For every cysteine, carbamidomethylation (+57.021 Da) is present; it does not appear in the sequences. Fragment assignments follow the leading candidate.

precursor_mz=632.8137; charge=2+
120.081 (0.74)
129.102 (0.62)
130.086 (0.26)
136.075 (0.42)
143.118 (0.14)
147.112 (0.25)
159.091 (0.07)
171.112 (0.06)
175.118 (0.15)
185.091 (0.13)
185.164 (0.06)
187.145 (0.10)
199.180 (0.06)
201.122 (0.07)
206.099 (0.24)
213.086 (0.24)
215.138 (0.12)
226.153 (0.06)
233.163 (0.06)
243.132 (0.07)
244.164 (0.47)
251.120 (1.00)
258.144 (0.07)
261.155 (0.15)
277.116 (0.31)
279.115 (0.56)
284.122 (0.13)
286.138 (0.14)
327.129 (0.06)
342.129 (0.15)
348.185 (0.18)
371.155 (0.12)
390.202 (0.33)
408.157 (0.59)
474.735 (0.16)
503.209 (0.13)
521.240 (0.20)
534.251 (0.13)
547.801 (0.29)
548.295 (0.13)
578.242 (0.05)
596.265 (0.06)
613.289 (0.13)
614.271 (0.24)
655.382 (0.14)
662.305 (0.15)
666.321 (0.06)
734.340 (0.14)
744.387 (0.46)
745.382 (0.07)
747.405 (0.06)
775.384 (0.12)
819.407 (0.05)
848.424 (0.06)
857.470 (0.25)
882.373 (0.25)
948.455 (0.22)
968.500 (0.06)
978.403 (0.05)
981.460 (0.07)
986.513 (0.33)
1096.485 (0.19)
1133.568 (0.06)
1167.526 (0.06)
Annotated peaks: 147.112 y1 +K; 261.155 y2 +N; 348.185 y3 +S; 534.251 y5 +GE; 744.387 y7 +LP; 857.470 y8 +L; 986.513 y9 +E; 1133.568 y10 +F; 279.115 b2 +MF; 408.157 b3 +E; 521.240 b4 +L; 129.102 y1-H2O; 130.086 y1-NH3; 613.289 y6-H2O; 614.271 y6-NH3; 968.500 y9-H2O; 251.120 a2; 215.138 internal-EL-CO; 243.132 internal-EL; 277.116 internal-FE; 284.122 internal-PGE; 371.155 internal-PGES; 390.202 internal-FEL; 120.081 immonium F
Match: MFELLPGESNK
Reliability: very strong
Other possibilities: none found
Modifications: none
Calculated monoisotopic mass: 1263.6169 Da
Taxon: Homo sapiens
Observed mass: 1263.613 Da
Likely co-fragmented peptide: VADVTDFEGWK (2+), giving 171.112 b2; 286.138 b3; 666.321 y5; 981.460 y8; 1096.485 y9; 1167.526 y10

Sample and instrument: Sample organism: Homo sapiens. The sample: material: conditioned medium (secretome); treatment: normoxia (21% oxygen); time: 24 h; medium: serum-free DMEM; method: SILAC (heavy R10/K8 and light R0/K0, mixed 1:1); silac mix: bone tropic heavy, parental light. Fragmented by HCD.